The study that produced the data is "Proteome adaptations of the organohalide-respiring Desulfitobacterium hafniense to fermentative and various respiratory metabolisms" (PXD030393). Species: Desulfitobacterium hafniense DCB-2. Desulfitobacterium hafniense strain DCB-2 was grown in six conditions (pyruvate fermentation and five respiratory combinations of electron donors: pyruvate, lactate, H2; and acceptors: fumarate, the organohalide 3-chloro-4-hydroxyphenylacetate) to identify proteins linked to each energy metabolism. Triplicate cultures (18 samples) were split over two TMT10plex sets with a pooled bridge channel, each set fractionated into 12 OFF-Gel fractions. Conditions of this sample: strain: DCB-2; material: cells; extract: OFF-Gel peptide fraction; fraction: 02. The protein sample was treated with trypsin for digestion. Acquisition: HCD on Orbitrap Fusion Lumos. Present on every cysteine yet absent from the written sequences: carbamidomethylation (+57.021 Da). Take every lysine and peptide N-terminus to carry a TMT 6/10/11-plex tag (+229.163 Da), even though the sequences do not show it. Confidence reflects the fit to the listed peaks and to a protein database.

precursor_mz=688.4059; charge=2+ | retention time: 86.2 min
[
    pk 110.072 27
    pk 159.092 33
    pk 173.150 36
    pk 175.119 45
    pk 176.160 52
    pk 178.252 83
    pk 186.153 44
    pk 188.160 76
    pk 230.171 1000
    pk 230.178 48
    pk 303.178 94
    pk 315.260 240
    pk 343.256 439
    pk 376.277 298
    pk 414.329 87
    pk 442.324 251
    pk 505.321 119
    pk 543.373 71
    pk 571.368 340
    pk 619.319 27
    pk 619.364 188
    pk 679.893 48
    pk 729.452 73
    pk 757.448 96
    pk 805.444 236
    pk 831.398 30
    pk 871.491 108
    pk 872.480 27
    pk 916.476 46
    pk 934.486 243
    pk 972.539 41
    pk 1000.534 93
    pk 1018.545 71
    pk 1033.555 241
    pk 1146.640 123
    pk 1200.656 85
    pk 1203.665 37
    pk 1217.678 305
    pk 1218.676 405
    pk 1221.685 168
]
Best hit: LVEWNEK (prob. 99%)
Calculated mass: 1374.7913 Da
Precursor mass error: +4.3 ppm
Share of listed intensity explained: 71%
Source protein: Ribosomal RNA small subunit methyltransferase G (rsmG, Q24MA0)
Organism: Desulfitobacterium hafniense
Neutral mass: 1374.797 Da
Stretches of unproven order: none
Peak identities:
159.092	imm. W
230.171	intact tag
315.260	a1
343.256	b1
376.277	y1
414.329	a2
442.324	b2
505.321	y2
543.373	a3
571.368	b3
619.364	y3
679.893	p-NH3(2+)
729.452	a4
757.448	b4
805.444	y4
871.491	b5
916.476	y5-H2O
934.486	y5
972.539	a6
1000.534	b6
1033.555	y6